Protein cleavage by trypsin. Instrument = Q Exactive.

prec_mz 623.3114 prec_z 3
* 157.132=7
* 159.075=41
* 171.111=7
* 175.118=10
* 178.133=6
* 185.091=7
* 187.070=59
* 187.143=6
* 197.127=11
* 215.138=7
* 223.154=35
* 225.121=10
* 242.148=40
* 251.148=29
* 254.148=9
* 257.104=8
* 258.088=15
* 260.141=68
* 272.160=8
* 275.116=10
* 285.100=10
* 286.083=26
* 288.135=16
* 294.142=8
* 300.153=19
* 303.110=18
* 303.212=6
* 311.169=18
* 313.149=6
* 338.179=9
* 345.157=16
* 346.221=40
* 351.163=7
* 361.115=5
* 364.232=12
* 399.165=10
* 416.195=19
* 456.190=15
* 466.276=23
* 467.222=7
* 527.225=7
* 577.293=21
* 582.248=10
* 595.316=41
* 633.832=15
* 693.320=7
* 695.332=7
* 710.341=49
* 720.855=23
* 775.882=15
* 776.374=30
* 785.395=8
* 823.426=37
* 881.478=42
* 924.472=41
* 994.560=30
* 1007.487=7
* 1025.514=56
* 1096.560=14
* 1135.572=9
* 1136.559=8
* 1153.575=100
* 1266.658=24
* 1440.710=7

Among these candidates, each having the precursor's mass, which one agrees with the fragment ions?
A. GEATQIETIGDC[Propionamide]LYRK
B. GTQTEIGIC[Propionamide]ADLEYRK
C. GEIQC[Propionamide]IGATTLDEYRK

GEIQC[Propionamide]IGATTLDEYRK, listed as C. b and y ions with a match: 3 for A, 5 for B and 16 for C.

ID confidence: good
Assignments:
303.212 → y2 +RK
466.276 → y3 +Y
595.316 → y4 +E
710.341 → y5 +D
823.426 → y6 +L
924.472 → y7 +T
1025.514 → y8 +T
1096.560 → y9 +A
1153.575 → y10 +G
577.293 → y10++
1266.658 → y11 +I
633.832 → y11++
1440.710 → y12 +C[Propionamide]
720.855 → y12++
187.070 → b2 +GE
300.153 → b3 +I
693.320 → y5-NH3
1135.572 → y10-H2O
1136.559 → y10-NH3
775.882 → y13-H2O++
776.374 → y13-NH3++
159.075 → a2
272.160 → a3
171.111 → int. IG
187.143 → int. TL-CO
197.127 → int. TL-H2O
215.138 → int. TL
242.148 → int. IQ
260.141 → int. C[Propionamide]I-CO
275.116 → int. QC[Propionamide]-CO
288.135 → int. C[Propionamide]I
303.110 → int. QC[Propionamide]
345.157 → int. C[Propionamide]IG
416.195 → int. IQC[Propionamide]